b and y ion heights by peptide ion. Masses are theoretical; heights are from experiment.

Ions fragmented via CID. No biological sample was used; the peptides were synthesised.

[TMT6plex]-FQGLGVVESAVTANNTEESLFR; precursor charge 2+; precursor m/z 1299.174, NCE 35
377.239 3 b1
505.297 15 b2
522.303 10 y4
562.319 13 b3
651.346 14 y5
675.403 22 b4
732.424 33 b5
769.876 1 y14++
780.389 3 y6
831.493 39 b6
834.397 3 y15++
881.436 8 y7
930.561 23 b7
933.466 4 y17++
961.976 1 y18++
995.479 9 y8
1018.518 1 y19++
1047.029 2 y20++
1059.604 42 b8
1109.522 21 y9
1111.058 3 y21++
1146.636 16 b9
1180.559 28 y10
1217.673 32 b10
1281.607 100 y11
1316.741 25 b11
1380.675 25 y12
1417.789 17 b12
1451.713 18 y13
1488.826 6 b13
1538.745 47 y14
1602.869 7 b14
1667.787 35 y15
1716.912 5 b15
1766.856 43 y16
1817.959 4 b16
1865.924 8 y17
1922.945 32 y18
1947.002 7 b17

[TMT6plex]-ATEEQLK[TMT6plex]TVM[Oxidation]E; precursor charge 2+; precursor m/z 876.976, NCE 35
531.298 11 b3
629.874 33 b7++
660.340 17 b4
680.398 39 b8++
729.932 100 b9++
788.399 22 b5
803.450 28 b10++
852.470 6 y5
901.483 11 b6

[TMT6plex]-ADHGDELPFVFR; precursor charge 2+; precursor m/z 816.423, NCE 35
301.207 10 b1
322.187 2 y2
416.234 82 b2
421.256 1 y3
427.696 5 b6++
484.238 8 b7++
532.764 6 b8++
553.293 10 b3
568.324 2 y4
606.298 11 b9++
608.809 4 y10++
610.315 7 b4
655.833 7 b10++
665.377 21 y5
666.323 13 y11++
725.342 71 b5
778.461 40 y6
854.384 27 b6
907.504 80 y7
967.468 28 b7
1022.531 8 y8
1079.552 21 y9
1211.589 4 b9
1216.611 100 y10
1310.658 7 b10
1331.638 11 y11
1457.726 7 b11

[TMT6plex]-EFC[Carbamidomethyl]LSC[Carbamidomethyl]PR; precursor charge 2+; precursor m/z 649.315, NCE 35
272.172 16 y2
359.213 43 b1
396.678 1 y6++
432.202 12 y3
506.281 30 b2
519.234 22 y4
632.318 34 y5
666.312 38 b3
779.396 38 b4
792.349 38 y6
866.428 53 b5
939.418 100 y7
1026.459 78 b6
1123.511 8 b7

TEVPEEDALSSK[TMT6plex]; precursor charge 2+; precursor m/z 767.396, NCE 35
231.098 3 b2
330.166 3 b3
376.276 15 y1
463.308 11 y2
489.769 1 y7++
550.340 16 y3
556.261 2 b5
602.817 100 y9++
652.351 23 y10++
663.424 9 y4
685.304 4 b6
716.872 18 y11++
734.461 90 y5
800.331 4 b7
849.488 7 y6
871.368 4 b8
978.531 2 y7
984.452 6 b9
1071.484 7 b10
1107.573 2 y8
1158.516 5 b11
1204.626 14 y9
1303.694 4 y10

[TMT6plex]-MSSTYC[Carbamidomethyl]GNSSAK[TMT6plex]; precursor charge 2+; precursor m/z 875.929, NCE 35
361.211 38 b1
376.276 52 y1
447.313 32 y2
448.243 30 b2
476.740 2 y7++
534.345 33 y3
535.275 27 b3
558.271 3 y8++
608.795 16 y9++
621.377 43 y4
636.322 43 b4
652.311 3 y10++
695.827 3 y11++
735.420 16 y5
792.441 75 y6
799.386 49 b5
952.472 100 y7
959.416 44 b6
1016.438 17 b7
1115.535 69 y8
1130.481 37 b8
1216.583 46 y9
1217.513 31 b9
1303.615 46 y10
1304.545 38 b10
1375.582 36 b11
1390.647 89 y11